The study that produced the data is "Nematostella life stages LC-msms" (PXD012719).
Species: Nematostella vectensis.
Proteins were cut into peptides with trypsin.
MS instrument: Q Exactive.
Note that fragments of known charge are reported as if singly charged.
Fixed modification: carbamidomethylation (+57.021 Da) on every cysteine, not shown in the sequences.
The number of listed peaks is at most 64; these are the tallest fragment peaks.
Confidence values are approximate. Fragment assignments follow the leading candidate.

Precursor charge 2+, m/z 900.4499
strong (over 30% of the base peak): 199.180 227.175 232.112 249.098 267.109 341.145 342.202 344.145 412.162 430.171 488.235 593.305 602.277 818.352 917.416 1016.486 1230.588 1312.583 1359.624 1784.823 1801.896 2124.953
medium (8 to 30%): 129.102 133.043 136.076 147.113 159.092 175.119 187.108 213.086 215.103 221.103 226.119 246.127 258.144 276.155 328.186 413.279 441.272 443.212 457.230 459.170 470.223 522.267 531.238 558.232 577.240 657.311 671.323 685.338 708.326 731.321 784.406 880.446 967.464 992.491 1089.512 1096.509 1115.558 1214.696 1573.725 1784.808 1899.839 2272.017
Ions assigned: 147.113: y1, 276.155: y2, 488.235: y4, 602.277: y5, 731.321: y6, 818.352: y7, 917.416: y8, 1016.486: y9, 1115.558: y10, 1230.588: y11, 1359.624: y12, 1573.725: y14, 227.175: b2, 342.202: b3, 441.272: b4, 685.338: b6, 784.406: b7, 129.102: y1-H2O, 258.144: y2-H2O, 470.223: y4-H2O, 199.180: a2, 413.279: a4, 187.108: VS internal, 213.086: PD internal, 215.103: DV internal, 328.186: LDV internal, 341.145: ENP internal, 344.145: DVE internal, 443.212: VEDV internal, 457.230: LDVE internal, 459.170: DVED internal
Sequence: LLDVEDVVVSENPDEK
Confidence in the match: very high
Modified residues: none
Precursor mass error: +0.9 ppm
Intensity explained: 57%
Backbone bonds with an ion: 13 of 15
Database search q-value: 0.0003
Source protein: Calponin-homology (CH) domain-containing protein (NEMVEDRAFT_v1g211305, A7SF38)
Species: Nematostella vectensis
Observed mass: 1798.885 Da
Residues the ladder does not order: P13-D14